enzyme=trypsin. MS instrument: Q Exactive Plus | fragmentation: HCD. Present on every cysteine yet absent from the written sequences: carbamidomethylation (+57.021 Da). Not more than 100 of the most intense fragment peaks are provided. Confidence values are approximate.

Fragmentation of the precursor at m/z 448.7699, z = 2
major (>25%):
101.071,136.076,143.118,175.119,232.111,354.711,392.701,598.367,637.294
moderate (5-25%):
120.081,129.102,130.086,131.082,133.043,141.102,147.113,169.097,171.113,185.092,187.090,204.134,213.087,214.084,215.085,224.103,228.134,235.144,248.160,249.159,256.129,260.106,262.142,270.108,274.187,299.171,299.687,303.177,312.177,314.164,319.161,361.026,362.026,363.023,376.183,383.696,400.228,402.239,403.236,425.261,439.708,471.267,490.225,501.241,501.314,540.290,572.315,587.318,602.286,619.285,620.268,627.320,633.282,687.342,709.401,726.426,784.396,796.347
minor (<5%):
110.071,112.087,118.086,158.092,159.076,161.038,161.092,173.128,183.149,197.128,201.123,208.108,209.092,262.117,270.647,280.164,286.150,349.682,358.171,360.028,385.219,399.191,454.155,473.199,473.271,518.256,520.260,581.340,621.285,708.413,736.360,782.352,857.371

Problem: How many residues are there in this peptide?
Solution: 8 amino acid residues.

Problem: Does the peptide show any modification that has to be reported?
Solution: No modification to report.

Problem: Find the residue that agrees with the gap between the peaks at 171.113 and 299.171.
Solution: Taking the difference yields 128.058, in agreement with glutamine (Q), residue mass 128.059.

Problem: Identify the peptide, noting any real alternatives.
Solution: {"AVQPVVQR": "high, 99%"}

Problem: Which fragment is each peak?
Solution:
ion	m/z
imm Q	101.071
imm R-17	112.087
a(2)	143.118
y(1)-17	158.092
b(2)	171.113
y(1)	175.119
y(2)-17	286.150
b(3)	299.171
y(5)(2+)	299.687
y(2)	303.177
y(3)-17	385.219
y(4)	501.314
y(5)-17	581.340
y(5)	598.367
y(6)-17	709.401
y(6)	726.426
Looks chimeric with: IPDTAPQR [z=2] - y(3) 400.228, y(4) 471.267, y(5) 572.315, y(6) 687.342, y(7) 784.396